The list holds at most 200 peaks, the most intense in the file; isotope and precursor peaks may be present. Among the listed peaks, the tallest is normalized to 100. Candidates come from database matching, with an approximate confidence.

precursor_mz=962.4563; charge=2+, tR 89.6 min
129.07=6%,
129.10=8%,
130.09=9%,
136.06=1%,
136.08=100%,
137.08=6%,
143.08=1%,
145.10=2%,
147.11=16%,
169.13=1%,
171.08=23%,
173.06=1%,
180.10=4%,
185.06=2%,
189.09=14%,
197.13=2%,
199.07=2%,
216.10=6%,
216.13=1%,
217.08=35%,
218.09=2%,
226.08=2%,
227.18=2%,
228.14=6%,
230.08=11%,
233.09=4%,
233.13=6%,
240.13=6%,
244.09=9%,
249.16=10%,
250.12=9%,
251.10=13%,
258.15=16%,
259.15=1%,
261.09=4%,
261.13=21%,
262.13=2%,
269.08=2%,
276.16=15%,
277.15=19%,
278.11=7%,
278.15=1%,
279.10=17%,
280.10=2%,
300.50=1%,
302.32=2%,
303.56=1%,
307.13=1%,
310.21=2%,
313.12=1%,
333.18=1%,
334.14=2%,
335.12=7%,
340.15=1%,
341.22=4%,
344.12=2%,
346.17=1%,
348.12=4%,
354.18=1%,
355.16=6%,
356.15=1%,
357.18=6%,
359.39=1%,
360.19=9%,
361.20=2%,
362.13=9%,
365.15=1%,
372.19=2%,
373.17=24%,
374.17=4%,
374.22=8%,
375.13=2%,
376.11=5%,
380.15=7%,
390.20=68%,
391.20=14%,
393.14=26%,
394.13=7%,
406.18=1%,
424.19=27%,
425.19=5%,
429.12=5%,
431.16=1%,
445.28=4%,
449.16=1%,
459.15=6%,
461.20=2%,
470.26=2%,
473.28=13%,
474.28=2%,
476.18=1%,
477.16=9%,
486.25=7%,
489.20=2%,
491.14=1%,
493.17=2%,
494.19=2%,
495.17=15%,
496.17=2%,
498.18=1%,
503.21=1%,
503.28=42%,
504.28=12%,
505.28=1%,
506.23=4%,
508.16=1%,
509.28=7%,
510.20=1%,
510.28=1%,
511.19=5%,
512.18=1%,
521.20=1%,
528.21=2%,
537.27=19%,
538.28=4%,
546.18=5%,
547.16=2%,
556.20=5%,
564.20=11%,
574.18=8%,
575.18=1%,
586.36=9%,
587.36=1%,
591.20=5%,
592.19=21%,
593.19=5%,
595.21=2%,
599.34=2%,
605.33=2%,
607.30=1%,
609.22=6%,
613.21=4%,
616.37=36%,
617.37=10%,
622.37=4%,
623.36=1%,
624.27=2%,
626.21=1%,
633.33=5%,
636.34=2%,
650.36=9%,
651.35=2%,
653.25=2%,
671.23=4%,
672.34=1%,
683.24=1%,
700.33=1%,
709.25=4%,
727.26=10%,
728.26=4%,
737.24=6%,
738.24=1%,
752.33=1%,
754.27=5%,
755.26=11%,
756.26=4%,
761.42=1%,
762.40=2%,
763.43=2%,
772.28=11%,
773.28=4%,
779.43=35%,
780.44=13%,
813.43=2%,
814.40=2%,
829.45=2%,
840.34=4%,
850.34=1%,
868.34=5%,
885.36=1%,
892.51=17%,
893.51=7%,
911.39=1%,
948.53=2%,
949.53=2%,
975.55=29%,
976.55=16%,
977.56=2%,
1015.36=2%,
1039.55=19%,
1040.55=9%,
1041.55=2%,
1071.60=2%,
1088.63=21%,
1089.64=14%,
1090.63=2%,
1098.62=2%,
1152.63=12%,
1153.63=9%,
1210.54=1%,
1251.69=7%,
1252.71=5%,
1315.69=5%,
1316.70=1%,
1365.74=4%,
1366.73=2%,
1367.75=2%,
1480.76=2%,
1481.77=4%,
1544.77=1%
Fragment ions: 147.11 [y1 +K] | 276.16 [y2 +E] | 390.20 [y3 +N] | 503.28 [y4 +I] | 616.37 [y5 +L] | 779.43 [y6 +Y] | 892.51 [y7 +I] | 1039.55 [y8 +M[Oxidation]] | 1152.63 [y9 +I] | 1315.69 [y10 +Y] | 1544.77 [y12 +DN] | 217.08 [b2 +TD] | 380.15 [b3 +Y] | 495.17 [b4 +D] | 609.22 [b5 +N] | 772.28 [b6 +Y] | 885.36 [b7 +I] | 129.10 [y1-H2O] | 130.09 [y1-NH3] | 258.15 [y2-H2O] | 372.19 [y3-H2O] | 373.17 [y3-NH3] | 486.25 [y4-NH3] | 599.34 [y5-NH3] | 761.42 [y6-H2O] | 762.40 [y6-NH3] | 975.55 [y8-CH4SO] | 1088.63 [y9-CH4SO] | 1251.69 [y10-CH4SO] | 1365.74 [y11-CH4SO] | 1480.76 [y12-CH4SO] | 199.07 [b2-H2O] | 362.13 [b3-H2O] | 477.16 [b4-H2O] | 591.20 [b5-H2O] | 592.19 [b5-NH3] | 754.27 [b6-H2O] | 755.26 [b6-NH3] | 868.34 [b7-NH3] | 1015.36 [b8-NH3] | 189.09 [a2] | 216.10 [internal NE-CO] | 226.08 [internal NE-H2O] | 227.18 [internal LI] | 228.14 [internal IN] | 230.08 [internal DN] | 233.13 [internal IM[Oxidation]-CO] | 244.09 [internal NE] | 249.16 [internal YI-CO] | 250.12 [internal NY-CO] | 251.10 [internal DY-CO] | 261.13 [internal IM[Oxidation]] | 277.15 [internal YI] | 278.11 [internal NY] | 279.10 [internal DY] | 341.22 [internal LIN] | 357.18 [internal INE] | 391.20 [internal NYI] | 393.14 [internal YDN] | 394.13 [internal DYD] | 424.19 [internal YIM[Oxidation]] | 470.26 [internal LINE] | 504.28 [internal YLIN] | 506.23 [internal DNYI] | 508.16 [internal DYDN] | 537.27 [internal YIM[Oxidation]I] | 136.08 [Y immonium] | 137.08 [Y immonium isotope] | 218.09 [b2 isotope] | 259.15 [y2-H2O isotope] | 262.13 [internal IM[Oxidation] isotope] | 280.10 [internal DY isotope] | 425.19 [internal YIM[Oxidation] isotope] | 496.17 [b4 isotope] | 538.28 [internal YIM[Oxidation]I isotope] | 593.19 [b5-NH3 isotope] | 617.37 [y5 isotope] | 756.26 [b6-NH3 isotope] | 773.28 [b6 isotope] | 780.44 [y6 isotope] | 976.55 [y8-CH4SO isotope] | 977.56 [y8-CH4SO 2nd isotope] | 1040.55 [y8 isotope] | 1041.55 [y8 2nd isotope] | 1089.64 [y9-CH4SO isotope] | 1153.63 [y9 isotope] | 1316.70 [y10 isotope] | 1481.77 [y12-CH4SO isotope]
Suggested sequence: TDYDNYIM[Oxidation]IYLINEK
Reliability: confident
Formula: C87H130N18O29S; Monoisotopic mass: 1922.8972 Da; Mass error: +0.4 ppm; Bond coverage: 13 of 14; Source protein: Major urinary protein 21 (Mup21, Q80YX8); Position in protein: 114-128; Taxon: Mus musculus

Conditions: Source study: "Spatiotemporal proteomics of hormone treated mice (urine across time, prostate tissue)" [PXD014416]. The biological material was derived from Mus musculus. Conditions of this sample: material: urine; treatment: untreated (before hormone pellet); time: 0 weeks. Digestion was done with trypsin. Mass spectrometer Q Exactive, fragmentation HCD.